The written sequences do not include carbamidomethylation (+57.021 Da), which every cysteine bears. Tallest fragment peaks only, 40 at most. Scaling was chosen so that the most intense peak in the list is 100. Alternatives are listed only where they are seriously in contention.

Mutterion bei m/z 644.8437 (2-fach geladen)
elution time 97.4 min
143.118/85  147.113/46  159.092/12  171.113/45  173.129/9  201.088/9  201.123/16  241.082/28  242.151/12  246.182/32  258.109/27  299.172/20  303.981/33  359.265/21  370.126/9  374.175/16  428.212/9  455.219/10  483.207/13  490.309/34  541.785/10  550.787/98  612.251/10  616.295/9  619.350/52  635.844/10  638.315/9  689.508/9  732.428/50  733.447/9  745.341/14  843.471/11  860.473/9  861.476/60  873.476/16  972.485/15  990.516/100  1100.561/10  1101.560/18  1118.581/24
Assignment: GLQEEIEMLVK (prob. 99%)
PTMs: none
Explained intensity: 76%
Cleavages seen: 9 of 10
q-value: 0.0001
Taxon: Danio rerio
Neutral mass: 1287.673 Da
Order not fixed by the main ion series: G1-L2
Identified fragments:
| m/z | ion |
|---|---|
| 990.516 | y8+ |
| 550.787 | y9-H2O++ |
| 143.118 | a2+ |
| 861.476 | y7+ |
| 619.350 | y5+ |
| 732.428 | y6+ |
| 147.113 | y1+ |
| 171.113 | b2+ |
| 490.309 | y4+ |
| 246.182 | y2+ |
| 258.109 | QE internal |
| 1118.581 | y9+ |
| 359.265 | y3+ |
| 299.172 | b3+ |
| 1101.560 | y9-NH3+ |
| 374.175 | IEM internal |
| 242.151 | LQ internal |
| 843.471 | y7-H2O+ |
| 635.844 | parent-H2O++ |
| 1100.561 | y9-H2O+ |
| 428.212 | b4+ |

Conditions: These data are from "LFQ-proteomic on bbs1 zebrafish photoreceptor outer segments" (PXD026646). Species sampled: Danio rerio. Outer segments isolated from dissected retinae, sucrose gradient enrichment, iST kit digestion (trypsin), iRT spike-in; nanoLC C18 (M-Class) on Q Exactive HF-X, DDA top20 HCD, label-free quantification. The enzyme used for digestion was trypsin. Fragmentation type: HCD.